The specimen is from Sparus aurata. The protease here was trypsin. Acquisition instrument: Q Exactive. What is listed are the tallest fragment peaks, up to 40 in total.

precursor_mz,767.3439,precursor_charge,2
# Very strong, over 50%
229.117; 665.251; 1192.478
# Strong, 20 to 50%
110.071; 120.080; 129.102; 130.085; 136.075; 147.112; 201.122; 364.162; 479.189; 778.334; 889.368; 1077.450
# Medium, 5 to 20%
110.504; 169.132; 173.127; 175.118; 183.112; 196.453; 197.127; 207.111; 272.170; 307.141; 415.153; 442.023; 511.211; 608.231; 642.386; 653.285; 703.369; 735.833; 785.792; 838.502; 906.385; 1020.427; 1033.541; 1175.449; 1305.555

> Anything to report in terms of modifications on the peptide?
Yes, the peptide carries deamidation on N4 and carbamidomethylation on C13.

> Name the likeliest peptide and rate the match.
LDLN[Deamidated]GNQLGEDGC[Carbamidomethyl]K
Estimated confidence: 0.99

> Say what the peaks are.
147.112 y1
307.141 y2
364.162 y3
479.189 y4
608.231 y5
665.251 y6
778.334 y7
906.385 y8
1020.427 y9
1077.450 y10
1192.478 y11
1305.555 y12
653.285 y12^2
229.117 b2
129.102 y1-H2O
130.085 y1-NH3
889.368 y8-NH3
1175.449 y11-NH3
201.122 a2
415.153 internal N[Deamidated]GNQ

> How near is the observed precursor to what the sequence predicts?
We calculate m/z 767.3461, so the error is -2.9 ppm.

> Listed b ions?
b2.